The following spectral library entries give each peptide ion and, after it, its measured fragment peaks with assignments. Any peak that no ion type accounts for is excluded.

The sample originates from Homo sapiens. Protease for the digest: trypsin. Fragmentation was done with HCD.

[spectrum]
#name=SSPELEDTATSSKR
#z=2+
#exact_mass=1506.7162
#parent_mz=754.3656
147.077 : 6 = a2, 175.071 : 2 = b2,
175.119 : 9 = y1, 199.108 : 12 = int(PE-CO),
227.103 : 32 = int(PE), 254.112 : 3 = b3-H2O,
340.188 : 12 = int(PEL), 383.154 : 2 = b4-H2O,
401.167 : 7 = b4, 469.230 : 8 = int(PELE),
477.275 : 3 = y4, 554.286 : 9 = y10 2+,
578.330 : 3 = y5, 584.253 : 6 = int(PELED),
609.796 : 2 = y11-H2O 2+, 649.369 : 12 = y6,
658.326 : 9 = y12-H2O 2+, 667.335 : 100 = y12 2+,
710.851 : 4 = y13 2+, 750.412 : 18 = y7,
865.441 : 20 = y8, 994.486 : 31 = y9,
1107.565 : 21 = y10, 1333.659 : 7 = y12
Estimated confidence: 0.99

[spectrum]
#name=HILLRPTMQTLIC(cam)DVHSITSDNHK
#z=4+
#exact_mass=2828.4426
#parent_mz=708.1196
223.156 : 100 = a2, 237.136 : 9 = int(VH),
251.151 : 67 = b2, 284.173 : 7 = y2,
346.224 : 8 = b3-H2O, 381.187 : 7 = y3-NH3,
398.215 : 21 = y3, 511.247 : 8 = y9-NH3 2+,
519.752 : 19 = y9 2+, 560.283 : 18 = y10-H2O 2+,
569.288 : 28 = y10 2+, 587.331 : 7 = b10-H2O 2+,
596.339 : 21 = b10 2+, 600.270 : 17 = y5,
643.682 : 9 = b16 3+, 643.873 : 7 = b11-H2O 2+,
644.364 : 20 = b11-NH3 2+, 652.883 : 30 = b11 2+,
672.685 : 8 = b17 3+, 684.298 : 7 = y6-NH3,
701.321 : 33 = y6, 703.612 : 9 = precursor-H2O 4+,
703.870 : 49 = precursor-NH3 4+, 704.117 : 47 = precursor-NH3 4+ iso1,
797.391 : 8 = y7-NH3, 811.415 : 20 = b21 3+,
814.399 : 31 = y7, 846.950 : 34 = b14 2+,
860.442 : 63 = y22 3+, 884.424 : 9 = y8-NH3,
896.487 : 14 = b15 2+, 898.138 : 15 = y23 3+,
901.440 : 60 = y8, 1038.500 : 9 = y9
Estimated confidence: 0.99